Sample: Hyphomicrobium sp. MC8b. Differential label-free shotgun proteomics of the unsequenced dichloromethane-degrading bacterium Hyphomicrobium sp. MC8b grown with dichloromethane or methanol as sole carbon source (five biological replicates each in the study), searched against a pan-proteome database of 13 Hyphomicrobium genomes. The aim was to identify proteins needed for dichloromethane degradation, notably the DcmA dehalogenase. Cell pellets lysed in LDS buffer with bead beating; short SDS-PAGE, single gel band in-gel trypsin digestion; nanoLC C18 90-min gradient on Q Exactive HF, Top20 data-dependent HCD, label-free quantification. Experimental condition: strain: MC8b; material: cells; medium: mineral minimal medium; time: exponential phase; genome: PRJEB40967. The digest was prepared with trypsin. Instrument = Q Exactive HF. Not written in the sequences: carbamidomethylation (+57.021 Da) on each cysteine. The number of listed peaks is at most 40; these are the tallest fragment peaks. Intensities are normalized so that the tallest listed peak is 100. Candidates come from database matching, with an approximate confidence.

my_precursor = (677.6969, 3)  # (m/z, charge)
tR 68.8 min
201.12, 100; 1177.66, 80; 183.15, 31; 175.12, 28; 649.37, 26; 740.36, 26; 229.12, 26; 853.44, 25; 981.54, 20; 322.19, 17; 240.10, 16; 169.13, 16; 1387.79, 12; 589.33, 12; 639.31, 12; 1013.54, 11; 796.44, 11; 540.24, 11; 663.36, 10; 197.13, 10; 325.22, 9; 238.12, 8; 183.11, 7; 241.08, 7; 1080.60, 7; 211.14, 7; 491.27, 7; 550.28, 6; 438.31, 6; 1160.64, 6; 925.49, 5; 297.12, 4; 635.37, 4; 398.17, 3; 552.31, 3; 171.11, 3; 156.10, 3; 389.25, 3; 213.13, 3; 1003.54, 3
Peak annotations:
  175.12 y1
  540.24 y4
  639.31 y5
  740.36 y6
  853.44 y7
  981.54 y8
  491.27 y8 2+
  1080.60 y9
  1177.66 y10
  589.33 y10 2+
  1387.79 y12
  229.12 b2
  1160.64 b11-H2O
  201.12 a2
  169.13 int. PV-CO
  183.15 int. PI-CO
  197.13 int. PV
  211.14 int. PI
  325.22 int. PVK
  438.31 int. IPVK
Possible peptides:
* DLEQGTPIPVKITVYSDR (confidence 0.99)
Elemental formula: C90H147N23O30; Bond coverage: 10 of 17; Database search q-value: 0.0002; Observed mass: 2030.069 Da